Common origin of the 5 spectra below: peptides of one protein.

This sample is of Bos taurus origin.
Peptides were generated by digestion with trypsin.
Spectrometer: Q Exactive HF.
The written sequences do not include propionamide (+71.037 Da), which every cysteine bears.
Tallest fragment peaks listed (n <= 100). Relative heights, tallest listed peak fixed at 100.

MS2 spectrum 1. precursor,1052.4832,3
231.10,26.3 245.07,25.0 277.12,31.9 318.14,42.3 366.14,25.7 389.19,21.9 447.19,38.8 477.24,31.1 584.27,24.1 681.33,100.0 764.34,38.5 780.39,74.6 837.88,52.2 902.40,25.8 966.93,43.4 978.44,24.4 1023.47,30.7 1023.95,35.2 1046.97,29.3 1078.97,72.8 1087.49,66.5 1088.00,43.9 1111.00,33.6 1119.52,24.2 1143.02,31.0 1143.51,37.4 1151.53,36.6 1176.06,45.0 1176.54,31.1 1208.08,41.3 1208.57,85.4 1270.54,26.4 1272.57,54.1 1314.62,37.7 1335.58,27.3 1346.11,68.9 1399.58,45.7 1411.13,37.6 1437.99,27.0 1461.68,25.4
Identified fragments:
* 477.24 = y5
* 681.33 = y7 +GF
* 780.39 = y8 +V
* 1270.54 = y12
* 1399.58 = y13 +E
* 764.34 = y14++ +K
* 837.88 = y15++ +F
* 902.40 = y16++ +E
* 966.93 = y17++ +E
* 1023.47 = y18++ +L
* 1087.49 = y19++ +Q
* 1151.53 = y20++ +Q
* 1208.08 = y21++ +L
* 1272.57 = y22++ +E
* 1346.11 = y23++ +F
* 1078.97 = y19-NH3++
* 1119.52 = y20-CH4SO++
* 1143.02 = y20-NH3++
* 1176.06 = y21-CH4SO++
* 318.14 = b3-H2O
* 447.19 = b4-H2O
* 1335.58 = b11-NH3
* 231.10 = internal TE
* 277.12 = internal EF
Candidate sequences:
- FSTEFELQQLEEFKENNM[Oxidation]DVGFGSGTR: 0.99

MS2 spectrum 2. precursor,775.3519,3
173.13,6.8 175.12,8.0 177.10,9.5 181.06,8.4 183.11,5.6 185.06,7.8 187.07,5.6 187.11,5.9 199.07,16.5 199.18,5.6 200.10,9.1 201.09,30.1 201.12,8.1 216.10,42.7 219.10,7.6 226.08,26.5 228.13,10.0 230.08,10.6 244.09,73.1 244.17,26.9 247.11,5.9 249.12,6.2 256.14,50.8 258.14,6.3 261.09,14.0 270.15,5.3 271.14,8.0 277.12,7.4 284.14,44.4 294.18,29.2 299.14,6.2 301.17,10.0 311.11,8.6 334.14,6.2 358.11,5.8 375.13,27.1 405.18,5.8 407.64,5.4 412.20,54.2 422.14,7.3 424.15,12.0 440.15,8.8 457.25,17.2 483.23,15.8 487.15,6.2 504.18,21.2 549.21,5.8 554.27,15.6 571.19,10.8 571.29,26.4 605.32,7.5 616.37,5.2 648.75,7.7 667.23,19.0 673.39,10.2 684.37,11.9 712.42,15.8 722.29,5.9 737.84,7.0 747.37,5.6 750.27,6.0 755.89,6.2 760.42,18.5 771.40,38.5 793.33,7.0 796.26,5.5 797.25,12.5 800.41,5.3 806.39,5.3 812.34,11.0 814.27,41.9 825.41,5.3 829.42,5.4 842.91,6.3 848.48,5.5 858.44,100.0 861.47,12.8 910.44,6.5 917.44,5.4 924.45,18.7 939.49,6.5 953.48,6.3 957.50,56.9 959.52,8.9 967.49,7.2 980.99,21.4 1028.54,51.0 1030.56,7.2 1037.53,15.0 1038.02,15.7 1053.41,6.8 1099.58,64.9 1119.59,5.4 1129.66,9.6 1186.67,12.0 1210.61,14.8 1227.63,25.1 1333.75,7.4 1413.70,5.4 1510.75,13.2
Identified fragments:
* 294.18 = y2 +FK
* 457.25 = y3 +Y
* 571.29 = y4 +N
* 684.37 = y5 +L
* 771.40 = y6 +S
* 858.44 = y7 +S
* 957.50 = y8 +V
* 1028.54 = y9 +A
* 1099.58 = y10 +A
* 1227.63 = y11 +Q
* 1413.70 = y12 +W
* 1510.75 = y13 +P
* 755.89 = y13++
* 244.09 = b2 +NE
* 375.13 = b3 +M
* 504.18 = b4 +E
* 667.23 = b5 +Y
* 814.27 = b6 +M[Oxidation]
* 554.27 = y4-NH3
* 939.49 = y8-H2O
* 1210.61 = y11-NH3
* 605.32 = y11-H2O++
* 747.37 = y13-NH3++
* 226.08 = b2-H2O
* 358.11 = b3-NH3
* 487.15 = b4-NH3
* 750.27 = b6-CH4SO
* 796.26 = b6-H2O
* 797.25 = b6-NH3
* 216.10 = a2
* 173.13 = internal SL-CO
* 183.11 = internal SL-H2O
* 187.11 = internal VS
* 201.12 = internal SL
* 228.13 = internal LN
* 256.14 = internal PW-CO
* 258.14 = internal AVS
* 261.09 = internal EM
* 271.14 = internal QAA
* 284.14 = internal PW
* 311.11 = internal YM[Oxidation]
* 412.20 = internal PWQ
* 422.14 = internal EYM[Oxidation]-H2O
* 424.15 = internal MEY
* 440.15 = internal EYM[Oxidation]
* 483.23 = internal PWQA
* 571.19 = internal MEYM[Oxidation]
Candidate sequences:
- NEMEYM[Oxidation]PWQAAVSSLNYFK: 0.99
Probably mixed in: AQSHDCVPVLSEHPLYILYTSGTTGLPK, charge 4, m/z 775.15; its peaks: b2 200.10, y2 244.17, y6 616.37, y7 673.39, y8 760.42, b7 812.34, y9 861.47

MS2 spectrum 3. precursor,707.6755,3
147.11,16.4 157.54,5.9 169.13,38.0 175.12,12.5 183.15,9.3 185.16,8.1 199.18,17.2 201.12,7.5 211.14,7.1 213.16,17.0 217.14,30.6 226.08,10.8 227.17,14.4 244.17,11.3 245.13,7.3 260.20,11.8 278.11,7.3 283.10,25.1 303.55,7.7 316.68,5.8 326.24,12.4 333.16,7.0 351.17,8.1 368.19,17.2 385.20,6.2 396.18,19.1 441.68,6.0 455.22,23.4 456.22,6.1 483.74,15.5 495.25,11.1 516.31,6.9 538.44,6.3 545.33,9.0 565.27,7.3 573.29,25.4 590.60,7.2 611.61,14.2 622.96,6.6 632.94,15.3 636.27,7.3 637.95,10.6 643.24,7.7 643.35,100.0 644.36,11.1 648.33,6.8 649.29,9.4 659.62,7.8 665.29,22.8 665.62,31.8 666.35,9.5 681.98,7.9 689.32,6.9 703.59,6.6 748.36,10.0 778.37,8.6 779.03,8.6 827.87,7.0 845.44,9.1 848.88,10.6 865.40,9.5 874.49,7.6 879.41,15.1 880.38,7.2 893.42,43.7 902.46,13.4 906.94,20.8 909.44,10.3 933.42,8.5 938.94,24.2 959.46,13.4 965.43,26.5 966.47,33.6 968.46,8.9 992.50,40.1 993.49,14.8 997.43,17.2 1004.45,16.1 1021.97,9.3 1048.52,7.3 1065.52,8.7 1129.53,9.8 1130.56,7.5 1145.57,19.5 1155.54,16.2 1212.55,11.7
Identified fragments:
* 147.11 = y1 +K
* 260.20 = y2 +L
* 909.44 = y7
* 455.22 = y7++
* 966.47 = y8 +G
* 483.74 = y8++
* 1129.53 = y9 +Y
* 565.27 = y9++
* 865.40 = y14++
* 938.94 = y15++ +F
* 1004.45 = y16++ +M
* 245.13 = b2 +LM
* 893.42 = b7
* 992.50 = b8 +V
* 1155.54 = b9 +Y
* 1212.55 = b10 +G
* 648.33 = y5-NH3
* 902.46 = y8-CH4SO
* 1065.52 = y9-CH4SO
* 217.14 = a2
Candidate sequences:
- LMFDRTEVYGPM[Oxidation]QNYLK: 0.99

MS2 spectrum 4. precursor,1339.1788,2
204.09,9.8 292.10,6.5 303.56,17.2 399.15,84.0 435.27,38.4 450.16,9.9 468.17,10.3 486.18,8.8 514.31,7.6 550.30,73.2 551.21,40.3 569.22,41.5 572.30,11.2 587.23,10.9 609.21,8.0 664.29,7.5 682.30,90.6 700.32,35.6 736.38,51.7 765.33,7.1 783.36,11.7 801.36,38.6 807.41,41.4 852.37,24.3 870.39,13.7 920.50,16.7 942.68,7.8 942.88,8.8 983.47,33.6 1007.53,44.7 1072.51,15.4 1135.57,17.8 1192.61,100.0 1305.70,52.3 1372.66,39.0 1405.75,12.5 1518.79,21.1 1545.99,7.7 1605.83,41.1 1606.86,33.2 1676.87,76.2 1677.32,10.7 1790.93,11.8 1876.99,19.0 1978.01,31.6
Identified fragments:
* 435.27 = y3 +FIR
* 550.30 = y4 +D
* 736.38 = y5 +W
* 807.41 = y6 +A
* 920.50 = y7 +L
* 1007.53 = y8 +S
* 1135.57 = y9 +Q
* 1192.61 = y10 +G
* 1305.70 = y11 +I
* 1518.79 = y13 +NV
* 1605.83 = y14 +S
* 1676.87 = y15 +A
* 1876.99 = y17 +SI
* 1978.01 = y18 +T
* 399.15 = b4
* 486.18 = b5 +S
* 587.23 = b6 +T
* 700.32 = b7 +I
* 801.36 = b8 +T
* 1072.51 = b11 +SIA
* 1372.66 = b14 +SNV
* 468.17 = b5-H2O
* 569.22 = b6-H2O
* 682.30 = b7-H2O
* 783.36 = b8-H2O
* 870.39 = b9-H2O
* 983.47 = b10-H2O
Candidate sequences:
- [Gln->pyro-Glu]-QDATSTITSIASNVIGQSLAWDFIR: 0.99

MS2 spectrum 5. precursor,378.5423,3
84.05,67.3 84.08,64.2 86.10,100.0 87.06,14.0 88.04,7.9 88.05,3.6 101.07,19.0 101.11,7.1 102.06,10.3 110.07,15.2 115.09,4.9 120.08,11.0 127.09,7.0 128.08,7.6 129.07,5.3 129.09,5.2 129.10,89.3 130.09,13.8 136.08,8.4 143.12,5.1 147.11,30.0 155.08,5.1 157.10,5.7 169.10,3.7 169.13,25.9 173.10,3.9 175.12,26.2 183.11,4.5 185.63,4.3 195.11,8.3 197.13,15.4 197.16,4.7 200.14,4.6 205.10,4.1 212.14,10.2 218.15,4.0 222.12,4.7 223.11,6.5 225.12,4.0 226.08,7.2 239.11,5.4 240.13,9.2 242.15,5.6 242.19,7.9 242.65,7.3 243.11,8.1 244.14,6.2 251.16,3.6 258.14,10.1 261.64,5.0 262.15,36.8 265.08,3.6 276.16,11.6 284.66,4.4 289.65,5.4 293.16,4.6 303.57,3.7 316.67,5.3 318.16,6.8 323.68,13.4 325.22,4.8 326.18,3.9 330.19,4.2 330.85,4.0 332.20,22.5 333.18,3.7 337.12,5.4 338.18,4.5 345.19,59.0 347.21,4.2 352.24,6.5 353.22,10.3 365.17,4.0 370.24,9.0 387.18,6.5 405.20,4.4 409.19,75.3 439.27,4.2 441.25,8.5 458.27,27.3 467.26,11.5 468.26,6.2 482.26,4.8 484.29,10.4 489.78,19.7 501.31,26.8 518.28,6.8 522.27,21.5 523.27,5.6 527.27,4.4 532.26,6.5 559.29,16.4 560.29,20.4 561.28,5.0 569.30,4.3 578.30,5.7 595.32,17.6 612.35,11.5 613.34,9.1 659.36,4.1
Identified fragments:
* 175.12 = y1 +R
* 262.15 = y2 +S
* 409.19 = y3 +M[Oxidation]
* 205.10 = y3++
* 522.27 = y4 +L
* 261.64 = y4++
* 242.19 = b2 +KI
* 370.24 = b3 +Q
* 185.63 = b3++
* 484.29 = b4 +N
* 242.65 = b4++
* 612.35 = b5 +Q
* 244.14 = y2-H2O
* 345.19 = y3-CH4SO
* 173.10 = y3-CH4SO++
* 458.27 = y4-CH4SO
* 316.67 = y5-H2O++
* 352.24 = b3-H2O
* 353.22 = b3-NH3
* 467.26 = b4-NH3
* 595.32 = b5-NH3
* 101.11 = a1
* 84.05 = immonium Q-NH3
* 84.08 = immonium K-NH3
* 86.10 = immonium L/I
* 87.06 = immonium N
* 101.07 = immonium Q
Candidate sequences:
- KIQNQLM[Oxidation]SR: 0.99

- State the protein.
  Aminopeptidase N (ANPEP, P79098).

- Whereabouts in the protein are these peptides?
  KIQNQLMSR (640-648), NEMEYMPWQAAVSSLNYFK (687-705), LMFDRTEVYGPMQNYLK (706-722), QDATSTITSIASNVIGQSLAWDFIR (856-880), FSTEFELQQLEEFKENNMDVGFGSGTR (908-934).

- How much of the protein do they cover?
  covered=97; length=965 residues; coverage=10%